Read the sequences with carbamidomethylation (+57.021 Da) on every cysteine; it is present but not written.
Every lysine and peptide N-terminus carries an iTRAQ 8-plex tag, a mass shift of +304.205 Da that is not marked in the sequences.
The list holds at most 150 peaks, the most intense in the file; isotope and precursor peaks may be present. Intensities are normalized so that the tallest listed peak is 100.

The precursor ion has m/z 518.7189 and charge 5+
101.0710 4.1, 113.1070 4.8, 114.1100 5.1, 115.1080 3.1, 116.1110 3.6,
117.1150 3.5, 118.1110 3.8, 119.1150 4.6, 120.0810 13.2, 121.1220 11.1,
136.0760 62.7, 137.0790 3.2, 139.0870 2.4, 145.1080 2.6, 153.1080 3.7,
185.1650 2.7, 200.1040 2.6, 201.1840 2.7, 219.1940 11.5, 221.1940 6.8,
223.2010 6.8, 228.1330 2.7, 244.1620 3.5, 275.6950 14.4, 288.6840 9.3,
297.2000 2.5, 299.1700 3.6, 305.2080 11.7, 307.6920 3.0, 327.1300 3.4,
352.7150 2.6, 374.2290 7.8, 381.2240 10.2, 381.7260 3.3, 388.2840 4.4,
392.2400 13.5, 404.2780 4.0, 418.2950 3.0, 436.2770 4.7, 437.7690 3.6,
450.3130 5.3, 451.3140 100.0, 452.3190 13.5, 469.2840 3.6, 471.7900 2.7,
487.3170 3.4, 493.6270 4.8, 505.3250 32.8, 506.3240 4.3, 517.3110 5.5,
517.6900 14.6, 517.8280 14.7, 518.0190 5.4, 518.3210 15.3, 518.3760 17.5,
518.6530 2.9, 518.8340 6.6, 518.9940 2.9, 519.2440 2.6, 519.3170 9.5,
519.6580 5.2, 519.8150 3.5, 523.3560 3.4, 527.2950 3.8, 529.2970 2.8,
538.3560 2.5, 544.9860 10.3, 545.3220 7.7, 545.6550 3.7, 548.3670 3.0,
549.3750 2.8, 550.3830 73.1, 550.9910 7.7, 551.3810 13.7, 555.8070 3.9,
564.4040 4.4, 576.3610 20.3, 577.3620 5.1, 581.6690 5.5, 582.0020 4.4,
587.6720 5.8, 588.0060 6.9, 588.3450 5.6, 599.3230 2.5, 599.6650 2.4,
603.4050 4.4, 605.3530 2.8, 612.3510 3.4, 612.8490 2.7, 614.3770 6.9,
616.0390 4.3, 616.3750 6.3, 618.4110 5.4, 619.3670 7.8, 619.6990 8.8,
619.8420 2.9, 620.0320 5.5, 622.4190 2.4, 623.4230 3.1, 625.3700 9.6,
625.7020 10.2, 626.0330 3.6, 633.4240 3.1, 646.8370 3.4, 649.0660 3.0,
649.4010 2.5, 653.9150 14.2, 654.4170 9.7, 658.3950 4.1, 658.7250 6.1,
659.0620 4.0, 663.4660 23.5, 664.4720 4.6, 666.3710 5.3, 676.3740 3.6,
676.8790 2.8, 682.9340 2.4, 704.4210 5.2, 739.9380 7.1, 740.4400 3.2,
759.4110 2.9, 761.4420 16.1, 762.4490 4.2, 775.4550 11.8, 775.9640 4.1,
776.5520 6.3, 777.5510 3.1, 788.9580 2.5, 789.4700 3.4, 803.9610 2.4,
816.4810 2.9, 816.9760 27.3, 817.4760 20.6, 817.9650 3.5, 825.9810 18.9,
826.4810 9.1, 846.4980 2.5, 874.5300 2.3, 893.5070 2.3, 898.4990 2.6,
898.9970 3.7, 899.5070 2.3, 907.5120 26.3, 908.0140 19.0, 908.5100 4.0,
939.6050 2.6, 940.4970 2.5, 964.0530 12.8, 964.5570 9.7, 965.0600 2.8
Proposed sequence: SLAQGLKGDATYLIVK
Match confidence: 99%
Other contenders: none in contention
Theoretical neutral mass: 2588.5670 Da; Backbone bonds with an ion: 14 of 15; From protein: plastoquinol--plastocyanin reductase (PHATR_13358, B5Y3C9); Species: Phaeodactylum tricornutum
Ion assignments:
451.31	y1
550.38	y2
275.70	y2 2+
663.47	y3
776.55	y4
939.61	y5
392.24	b1
505.33	b2
576.36	b3
704.42	b4
761.44	b5
874.53	b6
653.92	b7 2+
739.94	b9 2+
775.46	b10 2+
825.98	b11 2+
907.51	b12 2+
964.05	b13 2+
605.35	y8-NH3 2+
487.32	b2-H2O
816.98	b11-H2O 2+
898.50	b12-H2O 2+
899.00	b12-NH3 2+
548.37	a3
299.17	internal QGL
603.41	internal GLK
101.07	immonium Q
136.08	immonium Y
305.21	cleaved tag
113.11	reporter ion
114.11	reporter ion
115.11	reporter ion
116.11	reporter ion
117.12	reporter ion
118.11	reporter ion
119.12	reporter ion
121.12	reporter ion
137.08	immonium Y isotope
452.32	y1 isotope
506.32	b2 isotope
551.38	y2 isotope
577.36	b3 isotope
654.42	b7 2+ isotope
664.47	y3 isotope
740.44	b9 2+ isotope
762.45	b5 isotope
777.55	y4 isotope
817.48	b11-H2O 2+ isotope
826.48	b11 2+ isotope
908.01	b12 2+ isotope
908.51	b12 2+ 2nd isotope
964.56	b13 2+ isotope
965.06	b13 2+ 2nd isotope

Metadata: Sampled organism(s): Phaeodactylum tricornutum. The sample: material: cells. Protease used: trypsin. Measurements were performed with LTQ Orbitrap Velos as the instrument.